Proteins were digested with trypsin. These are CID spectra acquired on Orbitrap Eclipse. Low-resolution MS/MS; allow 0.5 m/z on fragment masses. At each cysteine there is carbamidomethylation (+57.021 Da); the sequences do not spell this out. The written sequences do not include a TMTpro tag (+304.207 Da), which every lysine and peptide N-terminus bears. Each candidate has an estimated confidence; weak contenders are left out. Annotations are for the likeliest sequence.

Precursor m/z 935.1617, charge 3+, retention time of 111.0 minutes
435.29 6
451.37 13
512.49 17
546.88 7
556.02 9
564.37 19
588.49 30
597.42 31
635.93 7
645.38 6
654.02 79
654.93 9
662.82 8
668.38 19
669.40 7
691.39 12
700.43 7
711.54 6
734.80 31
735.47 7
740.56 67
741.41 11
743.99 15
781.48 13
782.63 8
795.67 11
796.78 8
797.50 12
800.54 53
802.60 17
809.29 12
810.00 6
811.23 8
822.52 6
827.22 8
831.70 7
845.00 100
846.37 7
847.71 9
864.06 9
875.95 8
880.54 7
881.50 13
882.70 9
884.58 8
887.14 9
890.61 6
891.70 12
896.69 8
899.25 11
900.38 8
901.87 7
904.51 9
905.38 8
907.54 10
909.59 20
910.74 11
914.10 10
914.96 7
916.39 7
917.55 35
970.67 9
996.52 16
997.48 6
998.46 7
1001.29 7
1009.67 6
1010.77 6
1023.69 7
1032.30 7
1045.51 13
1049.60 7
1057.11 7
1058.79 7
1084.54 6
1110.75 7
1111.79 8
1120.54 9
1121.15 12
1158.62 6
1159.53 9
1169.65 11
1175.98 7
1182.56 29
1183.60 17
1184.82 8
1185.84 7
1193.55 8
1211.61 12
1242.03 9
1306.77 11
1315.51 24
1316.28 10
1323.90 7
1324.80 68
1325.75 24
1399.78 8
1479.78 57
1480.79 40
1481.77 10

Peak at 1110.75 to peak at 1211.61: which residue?
Delta = 100.86; match: threonine (T) (residue mass 101.05).

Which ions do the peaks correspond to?
435.29 → y3 +LFR
564.37 → y4 +E
881.50 → y7 +M(ox)GL
996.52 → y8 +D
1182.56 → y9 +W
1479.78 → y12 +PSI
740.56 → y12^2+
847.71 → y14^2+ +TL
668.38 → b3 +TYV
781.48 → b4 +L
909.59 → b5 +Q
1023.69 → b6 +N
512.49 → b6^2+
1110.75 → b7 +S
556.02 → b7^2+
1211.61 → b8 +T
1324.80 → b9 +L
711.54 → b10^2+ +P
904.51 → b13^2+ +SIW
1120.54 → b17^2+
1242.03 → b19^2+ +EL
1315.51 → b20^2+ +F
1306.77 → b9-18
802.60 → b12-18^2+
669.40 → b3 M+1
782.63 → b4 M+1
882.70 → y7 M+1
910.74 → b5 M+1
997.48 → y8 M+1
1183.60 → y9 M+1
1325.75 → b9 M+1
1480.79 → y12 M+1

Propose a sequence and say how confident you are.
TYVLQNSTLPSIWDM(ox)GLELFR
Estimated confidence: 0.99
Also possible: -

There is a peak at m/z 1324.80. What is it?
That peak, m/z 1324.80, is b9: the first 9 residues (TYVLQNSTL), charge 1+.

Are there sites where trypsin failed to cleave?
The peptide contains none.

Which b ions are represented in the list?
b3, b4, b5, b6, b7, b8, b9, b10, b13, b17, b19 and b20.

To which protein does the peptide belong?
Cullin-4A (CUL4A, Q13619), residues 159 to 179.